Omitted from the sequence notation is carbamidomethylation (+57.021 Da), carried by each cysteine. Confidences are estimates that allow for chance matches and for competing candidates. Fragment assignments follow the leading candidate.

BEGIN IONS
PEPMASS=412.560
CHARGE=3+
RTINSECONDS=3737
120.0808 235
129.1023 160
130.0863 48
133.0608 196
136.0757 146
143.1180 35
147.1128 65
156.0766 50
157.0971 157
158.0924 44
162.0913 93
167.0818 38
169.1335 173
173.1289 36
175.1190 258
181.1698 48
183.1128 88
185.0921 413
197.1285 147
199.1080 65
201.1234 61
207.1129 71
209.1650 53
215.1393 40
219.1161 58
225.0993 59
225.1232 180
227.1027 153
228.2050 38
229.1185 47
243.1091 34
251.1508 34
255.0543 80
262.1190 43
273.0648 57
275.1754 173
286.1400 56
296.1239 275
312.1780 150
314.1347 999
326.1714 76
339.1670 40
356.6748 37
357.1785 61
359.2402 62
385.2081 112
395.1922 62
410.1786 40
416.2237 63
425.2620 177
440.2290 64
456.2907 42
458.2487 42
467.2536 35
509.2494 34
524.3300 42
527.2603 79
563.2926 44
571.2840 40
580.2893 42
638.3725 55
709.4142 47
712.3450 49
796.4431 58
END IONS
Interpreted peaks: 136.08 = imm. Y | 158.09 = y1-NH3+ | 162.09 = a1+ | 175.12 = y1+ | 275.18 = a2+ | 312.18 = y2+ | 356.67 = b6++ | 410.18 = HSAN internal | 425.26 = y3+ | 440.23 = b3+ | 458.25 = y8-H2O++ | 467.25 = y8++ | 509.25 = b4-H2O+ | 524.33 = y4+ | 527.26 = b4+ | 580.29 = b5-H2O+ | 638.37 = y5+ | 709.41 = y6+ | 712.35 = b6+ | 796.44 = y7+
Peptide: (+26)-YIHSANVLHR - 85%
Modified residues: an acetaldehyde adduct on the N-terminus
Calculated mass: 1234.6571 Da
Share of listed intensity explained: 25%
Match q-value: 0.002
Precursor neutral mass: 1234.658 Da
Residues whose order the peaks leave open: Y1-I2

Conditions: This sample is of Homo sapiens origin. Recorded for this sample: strain: MOLM-14; material: cells; genotype: NRAS G12C; extract: multiplexed kinase inhibitor bead enrichment. Cleavage enzyme: trypsin. Fragmentation was carried out by HCD, with Q Exactive HF as the instrument.